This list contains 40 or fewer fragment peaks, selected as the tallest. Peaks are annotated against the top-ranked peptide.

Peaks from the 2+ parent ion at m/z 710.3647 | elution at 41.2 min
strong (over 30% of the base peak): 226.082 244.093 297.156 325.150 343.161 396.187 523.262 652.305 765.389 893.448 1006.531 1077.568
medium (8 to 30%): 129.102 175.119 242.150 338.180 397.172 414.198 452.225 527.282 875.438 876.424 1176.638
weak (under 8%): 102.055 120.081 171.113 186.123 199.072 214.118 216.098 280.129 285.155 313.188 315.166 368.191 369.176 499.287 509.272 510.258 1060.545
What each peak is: a1 at 102.055, internal VA at 171.113, y1 at 175.119, internal NV-CO at 186.123, internal NV at 214.118, a2 at 216.098, b2-H2O at 226.082, internal LQ at 242.150, b2 at 244.093, internal NVA at 285.155, internal ALQ at 313.188, a3 at 315.166, b3-H2O at 325.150, y2 at 338.180, b3 at 343.161, b4-H2O at 396.187, b4-NH3 at 397.172, b4 at 414.198, y3 at 452.225, a5 at 499.287, b5-H2O at 509.272, b5-NH3 at 510.258, y4 at 523.262, b5 at 527.282, y5 at 652.305, y6 at 765.389, y7-H2O at 875.438, y7-NH3 at 876.424, y7 at 893.448, y8 at 1006.531, y9-NH3 at 1060.545, y9 at 1077.568, y10 at 1176.638
Proposed sequence: ENVALQLEANYR
Certainty: 99%
Modified residues: none; Theoretical neutral mass: 1418.7154 Da; Mass error: -0.4 ppm; Backbone bonds with an ion: 10 of 11; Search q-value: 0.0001; Protein: ATP synthase subunit b (PSYICH_LOCUS5346, A0A9P0CQM4); Residues: 174-185

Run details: The sample under study is from Psylliodes chrysocephalus. Recorded for this sample: material: whole body, adult females (pool of 4). Cleaved with trypsin. The instrument in this experiment was Q Exactive; ions were fragmented by HCD.